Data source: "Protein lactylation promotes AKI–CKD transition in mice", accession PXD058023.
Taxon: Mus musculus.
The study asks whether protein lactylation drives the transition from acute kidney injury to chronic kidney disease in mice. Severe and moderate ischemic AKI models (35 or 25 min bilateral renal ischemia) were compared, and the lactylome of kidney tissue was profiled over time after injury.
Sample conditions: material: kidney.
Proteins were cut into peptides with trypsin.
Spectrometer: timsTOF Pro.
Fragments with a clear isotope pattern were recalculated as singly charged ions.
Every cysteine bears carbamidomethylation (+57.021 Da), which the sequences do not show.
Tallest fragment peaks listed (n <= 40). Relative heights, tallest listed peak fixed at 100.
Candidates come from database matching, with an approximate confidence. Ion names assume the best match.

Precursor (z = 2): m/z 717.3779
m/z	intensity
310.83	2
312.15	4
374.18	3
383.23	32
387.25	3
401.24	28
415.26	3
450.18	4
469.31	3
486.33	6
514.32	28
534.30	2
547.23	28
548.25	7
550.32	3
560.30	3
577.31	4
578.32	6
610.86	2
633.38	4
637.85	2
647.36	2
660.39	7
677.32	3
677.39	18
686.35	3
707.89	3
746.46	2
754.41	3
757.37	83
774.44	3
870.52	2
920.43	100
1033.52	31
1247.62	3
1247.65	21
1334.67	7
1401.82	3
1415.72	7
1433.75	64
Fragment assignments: {"450.18": "y3", "547.23": "y4", "757.37": "y6", "920.43": "y7", "1033.52": "y8", "1247.65": "y9", "1334.67": "y10", "401.24": "b3", "514.32": "b4", "677.39": "b5", "774.44": "b6", "383.23": "b3-H2O", "486.33": "a4", "1433.75": "prec", "415.26": "int. SK[hydroxyisobutyryl]I", "578.32": "int. SK[hydroxyisobutyryl]IY"}
Interpretation: VSK[hydroxyisobutyryl]IYPLPHMY (prob. 90%)
Mods: hydroxyisobutyrylation on K3
Chemical formula: C69H104N14O17S
Intensity explained: 85%
Bond coverage: 8 of 10
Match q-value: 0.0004
Protein's organism: Mus musculus
Neutral mass: 1432.741 Da